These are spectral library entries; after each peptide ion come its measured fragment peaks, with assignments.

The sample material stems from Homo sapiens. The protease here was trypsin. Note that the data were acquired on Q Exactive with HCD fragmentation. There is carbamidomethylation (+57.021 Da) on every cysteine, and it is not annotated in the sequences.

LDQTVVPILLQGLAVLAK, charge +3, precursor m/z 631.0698
131.072, 55
147.103, 100
149.083, 44
183.151, 18
185.121, 14
187.100, 11
199.183, 8
201.125, 12 (a2)
203.130, 33
205.111, 14
211.148, 19
218.151, 12 (y2)
221.143, 22
223.123, 9
229.121, 10 (b2)
242.152, 22 (internal-GLA)
277.174, 9
284.203, 7
300.192, 7
300.913, 7
324.230, 18 (internal-PIL)
327.140, 8
331.232, 15
341.222, 11 (internal-GLAV)
357.181, 10 (b3)
377.216, 11
430.307, 17 (y4)
440.214, 8 (b4-H2O)
444.221, 8
457.190, 19
458.224, 8 (b4)
495.954, 7
501.350, 12 (y5)
539.292, 18 (b5-H2O)
543.291, 9
557.298, 16 (b5)
558.312, 9
614.430, 8 (y6)
618.917, 9
638.347, 16
639.361, 11
656.368, 32 (b6)
671.453, 76 (y7)
676.281, 7
753.434, 13
782.482, 29 (y8-NH3)
799.531, 44
800.514, 26
866.505, 20 (b8)
912.599, 43 (y9)
979.586, 9 (b9)
1025.684, 23 (y10)
1026.662, 16
1235.824, 10 (y12)
Probability correct: 99%

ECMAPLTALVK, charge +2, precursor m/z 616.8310
86.097, 100 (immonium L/I)
87.056, 11
101.072, 8
102.056, 22 (a1)
104.054, 28 (immonium M)
110.073, 8
120.082, 23
129.068, 30
129.103, 10 (y1-H2O)
130.088, 8 (y1-NH3)
136.077, 18
147.078, 16
147.114, 21 (y1)
162.092, 6
175.123, 15
187.146, 17 (internal-LT-CO)
197.131, 6 (internal-LT-H2O)
201.124, 7
207.115, 70
215.142, 10 (internal-LT)
223.110, 20
229.160, 22 (y2-NH3)
235.110, 13
244.081, 13
251.105, 7
262.089, 8 (a2)
272.073, 60 (b2-H2O)
273.066, 6
284.174, 13
290.083, 38 (b2)
312.103, 17
315.171, 8
327.114, 10
371.250, 20 (y7++)
375.119, 11
383.231, 10 (internal-APLT)
403.115, 45 (b3-H2O)
421.125, 11 (b3)
430.297, 6
473.664, 6
474.148, 6 (b4-H2O)
475.233, 26
496.323, 19
531.353, 11 (y5)
549.149, 8
567.331, 10
588.312, 18
589.327, 9
595.384, 10 (internal-PLTALV)
689.363, 38
695.440, 14
741.496, 100 (y7)
766.464, 17
802.443, 10
812.529, 32 (y8)
813.522, 10
865.507, 9
866.537, 7
915.512, 6
943.578, 26 (y9)
944.565, 9
946.293, 11
974.538, 7
994.566, 10
Probability correct: 99%